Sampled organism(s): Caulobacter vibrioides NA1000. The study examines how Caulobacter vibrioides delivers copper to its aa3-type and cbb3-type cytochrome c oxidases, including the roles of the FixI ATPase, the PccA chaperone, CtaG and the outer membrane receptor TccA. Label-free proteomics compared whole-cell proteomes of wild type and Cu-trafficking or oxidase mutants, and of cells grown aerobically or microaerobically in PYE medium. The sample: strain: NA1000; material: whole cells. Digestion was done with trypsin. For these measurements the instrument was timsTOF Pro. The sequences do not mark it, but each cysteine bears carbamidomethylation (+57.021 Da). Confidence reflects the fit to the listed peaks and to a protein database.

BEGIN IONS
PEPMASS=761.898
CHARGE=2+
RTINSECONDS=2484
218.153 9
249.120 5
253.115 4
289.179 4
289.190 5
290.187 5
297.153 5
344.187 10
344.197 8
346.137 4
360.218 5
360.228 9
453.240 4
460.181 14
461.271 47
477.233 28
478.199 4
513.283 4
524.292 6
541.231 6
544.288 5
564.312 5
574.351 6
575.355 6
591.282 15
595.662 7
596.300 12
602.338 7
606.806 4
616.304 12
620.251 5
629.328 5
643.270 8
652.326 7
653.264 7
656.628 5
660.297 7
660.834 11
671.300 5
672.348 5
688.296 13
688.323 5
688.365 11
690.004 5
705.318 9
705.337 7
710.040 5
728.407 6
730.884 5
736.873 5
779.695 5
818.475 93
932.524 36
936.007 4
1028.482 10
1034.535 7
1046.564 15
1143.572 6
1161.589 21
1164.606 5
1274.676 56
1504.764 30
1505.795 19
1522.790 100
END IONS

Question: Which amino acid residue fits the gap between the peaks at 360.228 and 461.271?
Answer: The residue mass of threonine (T) is 101.048, which matches the gap of 101.043.

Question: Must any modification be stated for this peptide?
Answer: No, none to report.

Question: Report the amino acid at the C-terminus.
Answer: K = lysine.

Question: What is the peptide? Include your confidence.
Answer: FTLDNNPFLTAAAK
P(correct): 0.99

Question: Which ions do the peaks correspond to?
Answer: prec (1522.790); y8 (818.475); y12 (1274.676); y5 (461.271); y9 (932.524); b4 (477.233); y11 (1161.589); b5 (591.282); y10 (1046.564); b6-NH3 (688.296); y13 2+ (688.365); y2 (218.153); b6 (705.318); y4 (360.228); b3-H2O (344.197); y11-H2O (1143.572); y6 (574.351); b2 (249.120); y12-NH3 2+ (629.328); y3 (289.190)